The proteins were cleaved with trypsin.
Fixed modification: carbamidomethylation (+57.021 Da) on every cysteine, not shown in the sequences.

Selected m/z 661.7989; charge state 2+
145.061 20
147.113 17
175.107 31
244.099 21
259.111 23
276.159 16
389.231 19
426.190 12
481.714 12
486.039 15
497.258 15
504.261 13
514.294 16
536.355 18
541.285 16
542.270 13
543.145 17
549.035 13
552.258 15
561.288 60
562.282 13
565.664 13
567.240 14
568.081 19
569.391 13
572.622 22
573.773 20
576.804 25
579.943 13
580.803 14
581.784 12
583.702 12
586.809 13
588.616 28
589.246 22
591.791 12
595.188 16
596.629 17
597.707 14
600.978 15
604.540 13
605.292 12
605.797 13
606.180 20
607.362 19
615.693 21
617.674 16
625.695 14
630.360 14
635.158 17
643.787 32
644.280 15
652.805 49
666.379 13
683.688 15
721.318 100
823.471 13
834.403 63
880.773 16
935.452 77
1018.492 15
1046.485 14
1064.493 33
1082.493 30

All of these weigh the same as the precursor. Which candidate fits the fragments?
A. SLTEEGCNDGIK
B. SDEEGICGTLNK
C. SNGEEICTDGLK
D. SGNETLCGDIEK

D = SGNETLCGDIEK. Totals of matched b and y ions: 1 for A, 1 for B, 3 for C and 8 for D.

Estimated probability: 99%
Assigned peaks:
y_1 147.11
y_2 276.16
y_5 561.29
y_6 721.32
y_7 834.40
y_8 935.45
y_9 1064.49
b_2 145.06
y_9-H2O 1046.49